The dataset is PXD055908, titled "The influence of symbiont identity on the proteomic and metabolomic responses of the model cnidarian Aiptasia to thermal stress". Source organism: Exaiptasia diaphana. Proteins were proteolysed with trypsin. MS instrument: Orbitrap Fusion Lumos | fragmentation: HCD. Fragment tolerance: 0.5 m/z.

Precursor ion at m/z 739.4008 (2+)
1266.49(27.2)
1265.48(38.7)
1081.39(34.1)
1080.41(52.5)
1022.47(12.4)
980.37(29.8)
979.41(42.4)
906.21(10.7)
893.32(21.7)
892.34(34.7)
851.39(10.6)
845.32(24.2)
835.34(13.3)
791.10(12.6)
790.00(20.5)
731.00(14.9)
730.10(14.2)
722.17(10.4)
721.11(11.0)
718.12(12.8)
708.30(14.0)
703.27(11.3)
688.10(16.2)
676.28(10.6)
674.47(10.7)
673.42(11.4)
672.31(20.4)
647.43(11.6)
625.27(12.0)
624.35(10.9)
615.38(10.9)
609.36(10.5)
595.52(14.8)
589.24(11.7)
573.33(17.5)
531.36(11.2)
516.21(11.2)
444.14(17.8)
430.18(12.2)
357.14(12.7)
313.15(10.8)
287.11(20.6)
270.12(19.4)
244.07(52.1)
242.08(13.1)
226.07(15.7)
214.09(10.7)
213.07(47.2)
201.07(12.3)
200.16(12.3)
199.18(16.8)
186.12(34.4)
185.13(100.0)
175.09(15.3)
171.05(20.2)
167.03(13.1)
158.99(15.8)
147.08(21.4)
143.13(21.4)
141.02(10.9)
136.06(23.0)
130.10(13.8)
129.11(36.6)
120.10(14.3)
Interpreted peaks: y1 147.08, y2 244.07, y3 357.14, y4 444.14, y5 573.33, y6 672.31, y7 835.34, y8 892.34, y9 979.41, y10 1080.41, y12 1265.48, b2 213.07, b3 270.12, y1-H2O 129.11, y2-H2O 226.07, b7-H2O 625.27, a2 185.13, a3 242.08, immonium Y 136.06, y6 isotope 673.42, y8 isotope 893.32, y9 isotope 980.37, y10 isotope 1081.39, y12 isotope 1266.49
Possible peptides:
1) LVGQTSGYVESLPK (high, 99%)
Chemical formula: C66H108N16O22; Monoisotopic mass: 1476.7824 Da; Mass error: +3.1 ppm; Backbone bonds with an ion: 12 of 13; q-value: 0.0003; Protein's organism: Exaiptasia diaphana; Observed mass: 1476.787 Da